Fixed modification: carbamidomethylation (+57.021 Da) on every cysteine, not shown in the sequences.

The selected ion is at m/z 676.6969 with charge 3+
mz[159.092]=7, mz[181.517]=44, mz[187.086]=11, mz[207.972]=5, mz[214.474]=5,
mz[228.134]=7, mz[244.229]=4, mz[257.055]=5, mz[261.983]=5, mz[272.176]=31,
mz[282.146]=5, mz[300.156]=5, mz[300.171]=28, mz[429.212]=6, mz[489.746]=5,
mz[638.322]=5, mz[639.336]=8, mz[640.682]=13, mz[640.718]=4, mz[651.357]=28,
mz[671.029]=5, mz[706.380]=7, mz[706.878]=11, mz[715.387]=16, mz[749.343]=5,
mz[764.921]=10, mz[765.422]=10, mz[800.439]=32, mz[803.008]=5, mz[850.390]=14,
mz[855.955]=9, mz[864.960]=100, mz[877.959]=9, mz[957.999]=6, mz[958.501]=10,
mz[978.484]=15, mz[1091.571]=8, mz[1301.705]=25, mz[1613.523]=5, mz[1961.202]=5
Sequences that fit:
1) LWEAVQPLLKTDSEATAR: firm, 99%
Modifications: none
Elemental formula: C90H146N24O29
Theoretical neutral mass: 2027.0688 Da
Precursor mass error: +0.1 ppm
Intensity explained: 75%
Bonds covered: 10 of 17
Protein: tRNA-binding domain-containing protein (CHLRE_01g046652v5, A0A2K3E7P6)
Position in protein: 209-226
Species: Chlamydomonas reinhardtii
Observed mass: 2027.069 Da
Identified fragments: 159.092: immonium W; 228.134: internal-VQ; 272.176: a2+; 282.146: internal-EAV-H2O; 300.156: internal-EAV; 300.171: b2+; 429.212: b3+; 489.746: y9++; 651.357: y12++; 706.380: y13-H2O++; 706.878: y13-NH3++; 715.387: y13++; 749.343: y7+; 764.921: y14++; 765.422: y14++ iso1; 800.439: y15++; 850.390: y8+; 855.955: y16-H2O++; 864.960: y16++; 957.999: y17++; 958.501: y17++ iso1; 978.484: y9+; 1091.571: y10+; 1301.705: y12+

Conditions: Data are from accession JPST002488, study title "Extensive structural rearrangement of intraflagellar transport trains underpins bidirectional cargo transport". Sample species: Chlamydomonas reinhardtii. Recorded for this sample: strain: CC-4422 (dhc1b-3, mt+); genotype: dhc1b-3 temperature-sensitive dynein-2 heavy chain mutant; material: cilia; treatment: 34 °C for 10 hours, in situ DSSO cross-linking; medium: Tris-acetate-phosphate (TAP); extract: DSSO cross-linked peptides, size exclusion chromatography fraction; fraction: SEC C4. For digestion, trypsin was used. Spectrometer: Orbitrap Eclipse.